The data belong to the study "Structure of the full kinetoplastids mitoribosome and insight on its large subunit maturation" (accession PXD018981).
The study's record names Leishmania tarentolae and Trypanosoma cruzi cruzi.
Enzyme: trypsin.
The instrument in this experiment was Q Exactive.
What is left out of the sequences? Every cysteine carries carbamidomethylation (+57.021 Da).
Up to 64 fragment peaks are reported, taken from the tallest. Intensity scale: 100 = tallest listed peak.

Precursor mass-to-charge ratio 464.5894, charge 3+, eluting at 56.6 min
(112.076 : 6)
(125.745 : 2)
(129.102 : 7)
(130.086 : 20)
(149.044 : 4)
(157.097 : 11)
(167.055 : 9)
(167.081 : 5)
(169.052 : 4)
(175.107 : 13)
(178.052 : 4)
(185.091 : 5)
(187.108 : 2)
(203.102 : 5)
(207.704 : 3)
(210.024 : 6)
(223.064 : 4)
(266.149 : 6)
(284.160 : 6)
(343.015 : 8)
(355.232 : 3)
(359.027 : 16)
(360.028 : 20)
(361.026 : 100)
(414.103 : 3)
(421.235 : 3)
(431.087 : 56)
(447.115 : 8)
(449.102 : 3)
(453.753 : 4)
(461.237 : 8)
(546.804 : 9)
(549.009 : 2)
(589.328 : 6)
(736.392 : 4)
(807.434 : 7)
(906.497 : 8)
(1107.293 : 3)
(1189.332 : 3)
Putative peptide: TTPSVVAFKGQEK
Confidence: very high
Lower-ranked matches: -
Calculated monoisotopic mass: 1390.7456 Da
Share of listed intensity explained: 27%
Cleavages seen: 7 of 12
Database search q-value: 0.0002
Order not shown by the fragments: S4-V5, G10-K13
Explained peaks:
y4	461.237
y5	589.328
y6	736.392
y7	807.434
y8	906.497
y8^2	453.753
y10^2	546.804
b2	203.102
y1-H2O	129.102
y1-NH3	130.086
b2-H2O	185.091
a2	175.107
internal PSV-H2O	266.149
internal PSV	284.160